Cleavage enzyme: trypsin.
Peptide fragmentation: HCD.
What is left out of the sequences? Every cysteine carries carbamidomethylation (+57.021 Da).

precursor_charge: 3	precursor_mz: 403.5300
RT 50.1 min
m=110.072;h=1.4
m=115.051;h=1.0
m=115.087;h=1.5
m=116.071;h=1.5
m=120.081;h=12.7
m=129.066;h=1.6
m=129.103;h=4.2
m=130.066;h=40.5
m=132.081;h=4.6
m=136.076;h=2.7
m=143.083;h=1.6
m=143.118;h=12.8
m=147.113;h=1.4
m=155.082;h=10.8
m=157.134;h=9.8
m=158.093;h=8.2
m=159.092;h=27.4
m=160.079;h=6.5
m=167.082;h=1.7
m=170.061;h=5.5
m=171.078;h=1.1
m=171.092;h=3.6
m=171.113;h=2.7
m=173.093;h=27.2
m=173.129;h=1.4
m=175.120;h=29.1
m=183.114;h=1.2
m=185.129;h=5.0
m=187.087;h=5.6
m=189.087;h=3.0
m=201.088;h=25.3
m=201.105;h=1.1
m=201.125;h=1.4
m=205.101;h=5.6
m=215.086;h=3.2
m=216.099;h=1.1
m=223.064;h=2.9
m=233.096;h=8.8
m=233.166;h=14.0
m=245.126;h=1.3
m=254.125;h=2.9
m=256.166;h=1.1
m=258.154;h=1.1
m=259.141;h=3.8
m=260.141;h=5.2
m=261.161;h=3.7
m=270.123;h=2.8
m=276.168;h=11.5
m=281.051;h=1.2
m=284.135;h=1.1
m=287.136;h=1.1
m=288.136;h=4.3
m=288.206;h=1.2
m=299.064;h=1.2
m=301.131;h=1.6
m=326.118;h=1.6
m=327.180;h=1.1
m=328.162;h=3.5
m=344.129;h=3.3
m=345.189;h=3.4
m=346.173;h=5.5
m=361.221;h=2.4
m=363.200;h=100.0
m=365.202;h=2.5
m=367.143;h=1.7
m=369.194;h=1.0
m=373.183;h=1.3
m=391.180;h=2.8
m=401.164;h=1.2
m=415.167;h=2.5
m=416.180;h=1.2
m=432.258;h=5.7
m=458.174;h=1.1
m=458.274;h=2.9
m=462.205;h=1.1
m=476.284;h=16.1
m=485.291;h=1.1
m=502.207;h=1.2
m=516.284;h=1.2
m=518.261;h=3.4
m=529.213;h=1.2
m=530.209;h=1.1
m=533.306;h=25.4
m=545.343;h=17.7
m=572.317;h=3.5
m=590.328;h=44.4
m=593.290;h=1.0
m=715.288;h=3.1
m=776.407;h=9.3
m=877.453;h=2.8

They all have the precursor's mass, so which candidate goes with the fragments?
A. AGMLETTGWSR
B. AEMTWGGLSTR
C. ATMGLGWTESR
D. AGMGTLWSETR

Candidate B.

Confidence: 99%
Peak annotations: {"y3": 363.200, "y6": 590.328, "y1": 175.120, "imm(W)": 159.092, "a2": 173.093, "y5": 533.306, "b2": 201.088, "y4": 476.284, "GL-CO internal": 143.118, "y2": 276.168, "y7": 776.407, "MT internal": 233.096, "y1-NH3": 158.093, "MT-CO internal": 205.101, "y3-NH3": 346.173, "TW-CO internal": 260.141, "TW internal": 288.136, "y2-NH3": 259.141, "y6-H2O": 572.317, "y3-H2O": 345.189, "MT-H2O internal": 215.086, "b7-H2O": 715.288, "ST internal": 189.087, "y4-H2O": 458.274, "TW-H2O internal": 270.123, "y8": 877.453, "GL internal": 171.113, "b4-H2O": 415.167, "WGG internal": 301.131, "LS internal": 201.125, "LS-CO internal": 173.129, "y5-NH3": 516.284, "LS-H2O internal": 183.114, "y2-H2O": 258.154, "ST-H2O internal": 171.078, "GG internal": 115.051}